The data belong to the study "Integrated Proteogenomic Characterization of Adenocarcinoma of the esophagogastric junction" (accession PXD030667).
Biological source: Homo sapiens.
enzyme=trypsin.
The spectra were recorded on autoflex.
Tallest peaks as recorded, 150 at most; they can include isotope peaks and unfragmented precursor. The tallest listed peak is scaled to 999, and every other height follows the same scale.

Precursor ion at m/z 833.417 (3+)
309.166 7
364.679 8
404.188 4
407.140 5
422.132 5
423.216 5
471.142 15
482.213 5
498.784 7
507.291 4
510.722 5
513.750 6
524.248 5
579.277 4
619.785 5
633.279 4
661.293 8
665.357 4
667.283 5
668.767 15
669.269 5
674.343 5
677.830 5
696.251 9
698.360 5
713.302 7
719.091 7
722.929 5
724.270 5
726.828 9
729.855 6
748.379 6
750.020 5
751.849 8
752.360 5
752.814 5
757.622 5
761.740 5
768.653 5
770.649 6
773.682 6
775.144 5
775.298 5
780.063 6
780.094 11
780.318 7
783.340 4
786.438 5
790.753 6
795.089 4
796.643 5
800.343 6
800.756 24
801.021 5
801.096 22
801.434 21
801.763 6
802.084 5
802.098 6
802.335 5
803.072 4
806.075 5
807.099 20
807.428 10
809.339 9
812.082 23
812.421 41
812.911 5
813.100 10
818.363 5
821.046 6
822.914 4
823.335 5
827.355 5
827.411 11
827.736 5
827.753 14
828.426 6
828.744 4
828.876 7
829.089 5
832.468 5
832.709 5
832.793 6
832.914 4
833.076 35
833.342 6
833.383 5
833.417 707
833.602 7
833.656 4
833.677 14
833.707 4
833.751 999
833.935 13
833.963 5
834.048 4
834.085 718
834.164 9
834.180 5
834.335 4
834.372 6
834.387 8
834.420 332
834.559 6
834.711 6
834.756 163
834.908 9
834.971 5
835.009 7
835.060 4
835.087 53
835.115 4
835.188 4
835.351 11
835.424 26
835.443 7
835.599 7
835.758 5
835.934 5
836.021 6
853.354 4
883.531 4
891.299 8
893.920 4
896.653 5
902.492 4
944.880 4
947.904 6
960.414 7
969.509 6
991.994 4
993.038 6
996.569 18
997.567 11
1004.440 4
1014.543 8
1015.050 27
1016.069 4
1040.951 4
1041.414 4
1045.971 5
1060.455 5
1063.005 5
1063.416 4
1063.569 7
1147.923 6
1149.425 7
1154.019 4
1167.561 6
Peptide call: M[Oxidation]RS[Phospho]PQPARPGSAAVPGAAFAPIPR
Estimated confidence: 60%
Fragment matches:
833.417 → p 3+
812.421 → p-CH4SO 3+ M+1
800.756 → p-H3PO4 3+
812.082 → p-CH4SO 3+
801.096 → p-H3PO4 3+ M+1
801.434 → p-H3PO4 3+ M+2
996.569 → y10
471.142 → b3
827.753 → p-H2O 3+ M+1
997.567 → y10 M+1
827.411 → p-H2O 3+
696.251 → b5
1014.543 → y21 2+
751.849 → b14 2+
498.784 → y10 2+
828.876 → b16 2+
801.763 → p-H3PO4 3+ M+3
800.343 → b7-CH4SO
775.298 → b6-H2O
510.722 → b8 2+
407.140 → b3-CH4SO